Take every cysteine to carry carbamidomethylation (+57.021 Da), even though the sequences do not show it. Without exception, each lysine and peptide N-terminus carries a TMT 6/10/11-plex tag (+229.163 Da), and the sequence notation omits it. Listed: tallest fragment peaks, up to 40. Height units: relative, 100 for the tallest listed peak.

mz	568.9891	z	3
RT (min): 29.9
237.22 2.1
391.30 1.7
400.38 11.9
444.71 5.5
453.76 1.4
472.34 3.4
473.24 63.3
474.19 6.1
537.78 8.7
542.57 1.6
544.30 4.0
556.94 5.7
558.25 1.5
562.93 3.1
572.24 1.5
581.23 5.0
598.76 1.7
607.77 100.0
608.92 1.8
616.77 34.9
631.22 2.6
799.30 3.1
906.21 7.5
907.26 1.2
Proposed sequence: GVTASSSSPASAPK, probability 90%
Modifications: only the fixed ones; Elemental formula: C67[13C]8H127N17[15N]2O25; Theoretical neutral mass: 1703.9460 Da; Share of listed intensity explained: 93%; Cleavages seen: 5 of 13; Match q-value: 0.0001; Precursor neutral mass: 1703.945 Da; Residues the ladder does not order: G1-A4, P9-A10, P13-K14
Fragment assignments: 237.22 -> y2++, 400.38 -> y6++, 444.71 -> b8-H2O++, 473.24 -> y2, 474.19 -> y2 M+1, 537.78 -> b10++, 544.30 -> y3, 558.25 -> b4, 562.93 -> prec-H2O+++, 581.23 -> b11++, 607.77 -> b12-H2O++, 616.77 -> b12++, 631.22 -> y4, 799.30 -> y6, 906.21 -> b8, 907.26 -> b8 M+1

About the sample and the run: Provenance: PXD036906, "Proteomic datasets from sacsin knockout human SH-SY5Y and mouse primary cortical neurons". In terms of species, the sample is from Mus musculus. Proteolysis: trypsin. Dissociation method: CID. Fragments were measured at unit resolution, so match them within 0.5 m/z.